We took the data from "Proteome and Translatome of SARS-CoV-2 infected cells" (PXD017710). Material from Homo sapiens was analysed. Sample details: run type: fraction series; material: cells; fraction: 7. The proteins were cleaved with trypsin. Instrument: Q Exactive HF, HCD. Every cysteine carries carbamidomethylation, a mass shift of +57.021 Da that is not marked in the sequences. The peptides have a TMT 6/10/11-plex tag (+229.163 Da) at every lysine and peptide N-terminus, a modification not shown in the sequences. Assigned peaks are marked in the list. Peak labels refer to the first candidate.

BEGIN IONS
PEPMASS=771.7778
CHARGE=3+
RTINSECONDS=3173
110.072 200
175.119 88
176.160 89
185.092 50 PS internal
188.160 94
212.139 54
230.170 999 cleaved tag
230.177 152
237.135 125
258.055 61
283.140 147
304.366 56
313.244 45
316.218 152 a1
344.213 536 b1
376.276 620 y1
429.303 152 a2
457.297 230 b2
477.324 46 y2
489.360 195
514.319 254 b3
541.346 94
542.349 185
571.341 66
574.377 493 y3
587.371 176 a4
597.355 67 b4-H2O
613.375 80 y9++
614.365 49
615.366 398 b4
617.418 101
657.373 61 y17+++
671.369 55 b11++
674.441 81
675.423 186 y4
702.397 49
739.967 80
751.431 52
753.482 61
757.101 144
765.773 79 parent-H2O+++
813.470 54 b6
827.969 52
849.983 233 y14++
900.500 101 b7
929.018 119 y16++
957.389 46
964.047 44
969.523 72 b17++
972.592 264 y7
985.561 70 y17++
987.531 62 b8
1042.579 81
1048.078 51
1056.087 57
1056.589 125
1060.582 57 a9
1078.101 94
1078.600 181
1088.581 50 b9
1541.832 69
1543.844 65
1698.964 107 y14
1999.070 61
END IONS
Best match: NLGTPTSSTPRPSITPTK (99%)
Calculated mass: 2312.3106 Da | Error: +0.4 ppm | Taxon: Homo sapiens | Measured neutral mass: 2312.312 Da | Stretches of unproven order: P5-T6, P10-R11, P12-I14